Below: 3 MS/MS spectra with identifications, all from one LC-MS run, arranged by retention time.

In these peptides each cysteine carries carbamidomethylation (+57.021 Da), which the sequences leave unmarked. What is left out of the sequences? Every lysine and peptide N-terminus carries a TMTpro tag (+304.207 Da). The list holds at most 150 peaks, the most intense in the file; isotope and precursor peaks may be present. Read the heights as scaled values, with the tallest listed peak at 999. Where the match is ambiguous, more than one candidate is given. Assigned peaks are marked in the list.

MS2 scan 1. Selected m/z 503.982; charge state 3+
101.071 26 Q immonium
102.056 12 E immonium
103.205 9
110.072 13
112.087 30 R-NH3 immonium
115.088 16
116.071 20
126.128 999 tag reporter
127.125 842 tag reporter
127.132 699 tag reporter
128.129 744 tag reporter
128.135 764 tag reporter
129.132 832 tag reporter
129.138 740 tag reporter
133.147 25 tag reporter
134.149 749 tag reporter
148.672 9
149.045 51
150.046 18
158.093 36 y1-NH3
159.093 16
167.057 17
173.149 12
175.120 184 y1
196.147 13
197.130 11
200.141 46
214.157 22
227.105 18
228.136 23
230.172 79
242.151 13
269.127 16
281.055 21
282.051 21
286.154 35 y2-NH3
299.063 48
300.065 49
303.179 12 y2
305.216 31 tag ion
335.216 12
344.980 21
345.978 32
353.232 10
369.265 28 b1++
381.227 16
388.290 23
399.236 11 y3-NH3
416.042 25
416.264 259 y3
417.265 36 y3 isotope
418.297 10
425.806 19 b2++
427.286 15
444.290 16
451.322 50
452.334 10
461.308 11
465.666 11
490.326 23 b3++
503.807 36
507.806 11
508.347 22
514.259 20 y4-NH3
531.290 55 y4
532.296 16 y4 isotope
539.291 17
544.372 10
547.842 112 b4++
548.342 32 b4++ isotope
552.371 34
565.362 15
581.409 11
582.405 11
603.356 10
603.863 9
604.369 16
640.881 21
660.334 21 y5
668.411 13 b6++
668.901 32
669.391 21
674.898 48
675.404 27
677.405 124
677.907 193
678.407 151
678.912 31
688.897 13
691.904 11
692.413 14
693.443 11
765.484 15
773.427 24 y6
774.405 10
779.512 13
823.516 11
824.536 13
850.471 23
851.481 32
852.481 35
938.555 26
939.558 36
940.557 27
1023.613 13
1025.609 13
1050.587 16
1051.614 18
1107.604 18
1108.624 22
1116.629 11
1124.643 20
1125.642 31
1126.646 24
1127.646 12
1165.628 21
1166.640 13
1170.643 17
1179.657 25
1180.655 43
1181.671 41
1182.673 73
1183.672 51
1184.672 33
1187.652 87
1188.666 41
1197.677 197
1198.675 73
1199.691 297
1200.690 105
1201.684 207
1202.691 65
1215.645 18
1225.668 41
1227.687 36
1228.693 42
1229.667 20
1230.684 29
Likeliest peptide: KIEDLQR
Probability: 99%

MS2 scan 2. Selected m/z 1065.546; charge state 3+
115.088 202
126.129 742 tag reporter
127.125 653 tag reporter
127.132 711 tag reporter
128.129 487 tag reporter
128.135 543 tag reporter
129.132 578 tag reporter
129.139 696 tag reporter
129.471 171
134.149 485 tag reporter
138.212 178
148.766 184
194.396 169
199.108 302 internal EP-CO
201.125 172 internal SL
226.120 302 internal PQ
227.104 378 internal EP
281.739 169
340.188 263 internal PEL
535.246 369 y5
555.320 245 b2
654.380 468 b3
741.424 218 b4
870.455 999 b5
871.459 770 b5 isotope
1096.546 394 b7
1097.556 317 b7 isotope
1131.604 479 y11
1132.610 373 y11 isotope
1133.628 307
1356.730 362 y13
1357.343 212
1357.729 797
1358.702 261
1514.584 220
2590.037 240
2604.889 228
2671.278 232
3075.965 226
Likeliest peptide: SYVSEPELASLSGDVPQPSLSLVGSESR
Probability: 90%

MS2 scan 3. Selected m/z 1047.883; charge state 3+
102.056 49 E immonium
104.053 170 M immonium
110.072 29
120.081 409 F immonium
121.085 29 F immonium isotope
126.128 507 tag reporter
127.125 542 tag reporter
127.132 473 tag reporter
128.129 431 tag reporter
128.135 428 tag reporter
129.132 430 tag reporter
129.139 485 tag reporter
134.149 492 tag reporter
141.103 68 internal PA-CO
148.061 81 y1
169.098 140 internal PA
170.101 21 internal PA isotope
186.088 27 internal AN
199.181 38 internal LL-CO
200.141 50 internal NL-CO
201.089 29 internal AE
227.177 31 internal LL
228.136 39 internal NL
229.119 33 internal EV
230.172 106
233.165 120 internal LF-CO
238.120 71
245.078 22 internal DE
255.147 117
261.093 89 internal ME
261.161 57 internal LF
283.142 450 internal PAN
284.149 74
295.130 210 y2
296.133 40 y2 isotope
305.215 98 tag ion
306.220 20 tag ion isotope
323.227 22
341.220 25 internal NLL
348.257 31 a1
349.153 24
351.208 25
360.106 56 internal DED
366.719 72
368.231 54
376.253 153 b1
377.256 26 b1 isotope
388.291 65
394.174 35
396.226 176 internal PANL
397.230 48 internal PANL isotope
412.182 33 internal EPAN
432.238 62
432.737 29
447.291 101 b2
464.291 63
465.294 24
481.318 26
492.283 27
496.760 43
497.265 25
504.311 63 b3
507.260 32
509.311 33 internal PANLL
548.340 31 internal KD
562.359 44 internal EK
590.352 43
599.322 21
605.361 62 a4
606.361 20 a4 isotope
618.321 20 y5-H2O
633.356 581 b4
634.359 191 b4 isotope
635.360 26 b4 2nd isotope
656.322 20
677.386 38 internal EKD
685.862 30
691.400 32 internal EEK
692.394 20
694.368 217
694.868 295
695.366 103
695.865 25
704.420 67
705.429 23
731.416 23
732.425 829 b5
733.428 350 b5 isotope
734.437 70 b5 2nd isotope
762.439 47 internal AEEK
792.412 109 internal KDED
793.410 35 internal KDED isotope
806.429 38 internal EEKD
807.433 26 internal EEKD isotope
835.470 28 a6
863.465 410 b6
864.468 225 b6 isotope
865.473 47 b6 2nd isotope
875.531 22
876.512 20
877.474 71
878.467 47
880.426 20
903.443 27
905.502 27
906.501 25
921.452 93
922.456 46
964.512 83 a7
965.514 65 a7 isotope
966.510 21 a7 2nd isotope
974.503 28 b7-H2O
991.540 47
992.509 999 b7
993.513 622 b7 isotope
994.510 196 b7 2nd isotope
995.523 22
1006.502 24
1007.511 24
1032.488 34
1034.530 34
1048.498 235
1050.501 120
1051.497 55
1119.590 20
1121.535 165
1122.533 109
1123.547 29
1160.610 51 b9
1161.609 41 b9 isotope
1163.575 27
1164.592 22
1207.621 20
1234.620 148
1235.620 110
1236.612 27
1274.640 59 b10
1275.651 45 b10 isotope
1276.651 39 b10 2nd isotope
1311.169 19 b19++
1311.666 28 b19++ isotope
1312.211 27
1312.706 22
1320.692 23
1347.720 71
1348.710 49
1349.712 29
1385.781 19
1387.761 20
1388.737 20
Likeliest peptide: AAGEVMEPANLLAEEKDEDLLFE
Probability: 99%

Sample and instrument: Organism(s): Mus musculus. Peptides were generated by digestion with trypsin. The spectra were recorded on Orbitrap Fusion Lumos.